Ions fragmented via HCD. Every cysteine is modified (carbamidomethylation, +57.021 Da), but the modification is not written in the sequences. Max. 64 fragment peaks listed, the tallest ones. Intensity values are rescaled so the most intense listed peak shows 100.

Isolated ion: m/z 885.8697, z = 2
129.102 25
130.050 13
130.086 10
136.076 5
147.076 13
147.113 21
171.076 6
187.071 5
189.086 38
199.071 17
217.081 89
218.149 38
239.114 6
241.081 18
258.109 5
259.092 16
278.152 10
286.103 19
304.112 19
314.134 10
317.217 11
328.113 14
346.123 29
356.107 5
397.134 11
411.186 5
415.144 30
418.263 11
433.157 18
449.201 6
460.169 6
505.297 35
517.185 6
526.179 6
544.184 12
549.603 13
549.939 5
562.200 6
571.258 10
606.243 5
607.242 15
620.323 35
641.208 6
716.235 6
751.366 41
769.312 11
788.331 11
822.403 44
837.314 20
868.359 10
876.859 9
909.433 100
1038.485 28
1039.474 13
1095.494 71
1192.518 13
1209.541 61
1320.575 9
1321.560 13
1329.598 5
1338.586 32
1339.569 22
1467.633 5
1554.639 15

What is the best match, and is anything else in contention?
SESEENGESAMDSTVAK [very high, 99%]

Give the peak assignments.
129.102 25 y1-H2O
130.050 13 ?
130.086 10 y1-NH3
136.076 5 ?
147.076 13 ?
147.113 21 y1
171.076 6 ?
187.071 5 int(GE)
189.086 38 a2
199.071 17 b2-H2O
217.081 89 b2
218.149 38 y2
239.114 6 ?
241.081 18 int(EE-H2O)
258.109 5 ?
259.092 16 int(EE)
278.152 10 ?
286.103 19 b3-H2O
304.112 19 b3
314.134 10 ?
317.217 11 y3
328.113 14 int(ESE-H2O)
346.123 29 int(ESE)
356.107 5 ?
397.134 11 ?
411.186 5 ?
415.144 30 b4-H2O
418.263 11 y4
433.157 18 b4
449.201 6 ?
460.169 6 int(SEEN)
505.297 35 y5
517.185 6 ?
526.179 6 ?
544.184 12 b5-H2O
549.603 13 ?
549.939 5 ?
562.200 6 b5
571.258 10 ?
606.243 5 ?
607.242 15 ?
620.323 35 y6
641.208 6 ?
716.235 6 b7-NH3
751.366 41 y7
769.312 11 y15-NH3²⁺
788.331 11 ?
822.403 44 y8
837.314 20 ?
868.359 10 ?
876.859 9 p-H2O²⁺
909.433 100 y9
1038.485 28 y10
1039.474 13 ?
1095.494 71 y11
1192.518 13 y12-NH3
1209.541 61 y12
1320.575 9 y13-H2O
1321.560 13 y13-NH3
1329.598 5 ?
1338.586 32 y13
1339.569 22 ?
1467.633 5 y14
1554.639 15 y15

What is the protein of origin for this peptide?
Biorientation of chromosomes in cell division protein 1-like 1 (BOD1L1, Q8NFC6), residues 1820 to 1836.

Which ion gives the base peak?
The peak at m/z 909.433 is assigned to y9, which represents the last 9 residues (SAMDSTVAK), charge 1+.